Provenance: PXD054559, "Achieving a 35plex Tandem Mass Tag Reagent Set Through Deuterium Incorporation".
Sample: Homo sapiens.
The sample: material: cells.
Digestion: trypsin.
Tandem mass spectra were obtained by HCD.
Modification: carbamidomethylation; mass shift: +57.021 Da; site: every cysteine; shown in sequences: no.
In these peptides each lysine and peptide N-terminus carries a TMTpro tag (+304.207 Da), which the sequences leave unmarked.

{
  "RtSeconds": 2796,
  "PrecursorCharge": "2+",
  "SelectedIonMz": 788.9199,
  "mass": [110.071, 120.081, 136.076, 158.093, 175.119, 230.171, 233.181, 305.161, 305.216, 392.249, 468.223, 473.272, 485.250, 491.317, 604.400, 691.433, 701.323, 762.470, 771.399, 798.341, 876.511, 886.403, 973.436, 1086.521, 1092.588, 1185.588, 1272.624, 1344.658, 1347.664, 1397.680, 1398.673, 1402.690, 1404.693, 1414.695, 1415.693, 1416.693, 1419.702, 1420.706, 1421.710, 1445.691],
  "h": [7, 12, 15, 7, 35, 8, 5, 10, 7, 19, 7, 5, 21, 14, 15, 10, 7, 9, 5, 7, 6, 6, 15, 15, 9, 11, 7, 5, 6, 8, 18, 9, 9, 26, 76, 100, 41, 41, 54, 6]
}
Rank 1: SVLSANSEYFR [very high, 99%]
Mods: only the fixed ones; Calculated mass: 1575.8218 Da; Precursor mass error: +2.2 ppm; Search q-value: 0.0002; Source protein: Zinc finger and BTB domain-containing protein 11 (ZBTB11, O95625); Taxon: Homo sapiens; Residues the ladder does not order: S7-E8, Y9-F10
Marked peaks:
* 120.081 = immonium F
* 136.076 = immonium Y
* 158.093 = y1-NH3
* 175.119 = y1
* 305.161 = y2-NH3
* 305.216 = cleaved tag
* 392.249 = b1
* 468.223 = y3-NH3
* 485.250 = y3
* 491.317 = b2
* 604.400 = b3
* 691.433 = b4
* 701.323 = y5
* 762.470 = b5
* 798.341 = y6-NH3
* 876.511 = b6
* 886.403 = y7
* 973.436 = y8
* 1086.521 = y9
* 1092.588 = b8
* 1185.588 = y10